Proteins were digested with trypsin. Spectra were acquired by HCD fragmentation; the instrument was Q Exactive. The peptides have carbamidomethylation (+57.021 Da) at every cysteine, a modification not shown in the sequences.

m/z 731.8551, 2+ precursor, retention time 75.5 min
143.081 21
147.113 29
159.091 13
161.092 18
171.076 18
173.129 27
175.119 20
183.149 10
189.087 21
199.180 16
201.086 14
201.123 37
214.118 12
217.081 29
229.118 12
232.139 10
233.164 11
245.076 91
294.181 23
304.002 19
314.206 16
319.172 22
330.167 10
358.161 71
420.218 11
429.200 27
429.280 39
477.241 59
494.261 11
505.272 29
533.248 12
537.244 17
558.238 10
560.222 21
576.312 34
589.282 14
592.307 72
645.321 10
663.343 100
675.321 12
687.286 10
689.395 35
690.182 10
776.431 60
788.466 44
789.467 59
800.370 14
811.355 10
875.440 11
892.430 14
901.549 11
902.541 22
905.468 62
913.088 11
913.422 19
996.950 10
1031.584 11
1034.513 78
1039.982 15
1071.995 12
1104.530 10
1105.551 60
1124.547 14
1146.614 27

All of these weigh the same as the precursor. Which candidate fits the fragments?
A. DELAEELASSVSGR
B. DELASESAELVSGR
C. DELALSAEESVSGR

A, that is, DELAEELASSVSGR. Matched b and y ions stand at 16 for A, 8 for B and 9 for C.

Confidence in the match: secure
Assignments: 175.119 (y1), 232.139 (y2), 319.172 (y3), 505.272 (y5), 592.307 (y6), 663.343 (y7), 776.431 (y8), 905.468 (y9), 1034.513 (y10), 1105.551 (y11), 245.076 (b2), 358.161 (b3), 429.200 (b4), 558.238 (b5), 687.286 (b6), 800.370 (b7), 645.321 (y7-18), 217.081 (a2), 330.167 (a3), 201.086 (internal-AE)
Probably co-isolated: SDIDEIVLVGGSTR (2+), giving 420.218 (y4), 477.241 (y5), 560.222 (b5), 576.312 (y6), 689.395 (y7), 788.466 (y8), 901.549 (y9)